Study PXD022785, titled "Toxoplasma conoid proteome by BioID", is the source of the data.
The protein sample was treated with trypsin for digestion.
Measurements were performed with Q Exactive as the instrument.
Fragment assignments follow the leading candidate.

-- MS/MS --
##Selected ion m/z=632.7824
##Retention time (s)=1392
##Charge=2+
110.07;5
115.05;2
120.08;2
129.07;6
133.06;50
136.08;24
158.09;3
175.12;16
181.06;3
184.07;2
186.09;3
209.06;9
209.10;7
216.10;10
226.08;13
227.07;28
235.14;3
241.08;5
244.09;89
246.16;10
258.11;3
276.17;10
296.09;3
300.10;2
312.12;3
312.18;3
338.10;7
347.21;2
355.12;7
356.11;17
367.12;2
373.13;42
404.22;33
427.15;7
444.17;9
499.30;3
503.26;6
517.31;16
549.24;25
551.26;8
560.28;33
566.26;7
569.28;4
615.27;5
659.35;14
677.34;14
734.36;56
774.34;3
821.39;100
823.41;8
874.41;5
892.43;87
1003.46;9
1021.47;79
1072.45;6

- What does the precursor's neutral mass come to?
  Evaluating 2 × (m/z − 1.00728) gives 1263.550 Da.

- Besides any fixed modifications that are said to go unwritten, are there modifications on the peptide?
  Yes, the peptide carries carbamidomethylation on C7.

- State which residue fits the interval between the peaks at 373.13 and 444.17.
  Observed 71.04, residue mass 71.04, matched to alanine (A).

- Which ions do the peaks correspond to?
  129.07 int(GA)
158.09 y1-NH3
175.12 y1
216.10 a2
226.08 b2-H2O
227.07 b2-NH3
244.09 b2
258.11 int(QE)
276.17 y2
347.21 y3
355.12 b3-H2O
356.11 b3-NH3
373.13 b3
404.22 y4
427.15 b4-NH3
444.17 b4
499.30 y5-H2O
517.31 y5
566.26 y11-H2O²⁺
677.34 y6
734.36 y7
821.39 y8
874.41 y9-H2O
892.43 y9
1003.46 y10-H2O
1021.47 y10

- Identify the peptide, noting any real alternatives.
  DQEASGC(cam)LGATR, 99%

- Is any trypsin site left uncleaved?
  There are none.

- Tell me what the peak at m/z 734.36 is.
  The signal at m/z 734.36 is annotated y7: the last 7 residues (GCLGATR), charge 1+.